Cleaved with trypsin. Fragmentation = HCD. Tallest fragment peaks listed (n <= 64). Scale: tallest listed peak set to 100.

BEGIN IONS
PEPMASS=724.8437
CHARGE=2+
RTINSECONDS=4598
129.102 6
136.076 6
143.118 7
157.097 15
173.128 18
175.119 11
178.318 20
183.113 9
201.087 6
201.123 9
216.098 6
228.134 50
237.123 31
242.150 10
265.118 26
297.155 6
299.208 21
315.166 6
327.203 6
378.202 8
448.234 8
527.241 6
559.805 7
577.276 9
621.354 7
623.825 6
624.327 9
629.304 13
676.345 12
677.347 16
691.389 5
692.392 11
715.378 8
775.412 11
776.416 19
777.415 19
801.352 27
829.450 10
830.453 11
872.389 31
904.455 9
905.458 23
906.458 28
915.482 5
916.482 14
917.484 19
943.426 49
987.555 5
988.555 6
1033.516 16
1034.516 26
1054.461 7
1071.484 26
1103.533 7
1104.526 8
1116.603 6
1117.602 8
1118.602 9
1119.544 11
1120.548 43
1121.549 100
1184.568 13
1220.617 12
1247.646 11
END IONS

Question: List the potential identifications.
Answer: TYLQAAGDFYSGR
P(correct): 0.99

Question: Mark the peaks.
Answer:
136.08 → imm. Y
175.12 → y1
237.12 → a2
265.12 → b2
378.20 → b3
527.24 → y10-H2O^2
629.30 → y5
801.35 → y7
872.39 → y8
943.43 → y9
1054.46 → y10-NH3
1071.48 → y10
1184.57 → y11
Looks chimeric with: VGAVSQEVVEAMAR/2 at m/z 723.37, with b2 157.10, b3 228.13, b4 327.20, y4 448.23, y5 577.28, y6 676.35, y7 775.41, y8 904.46, y10 1119.54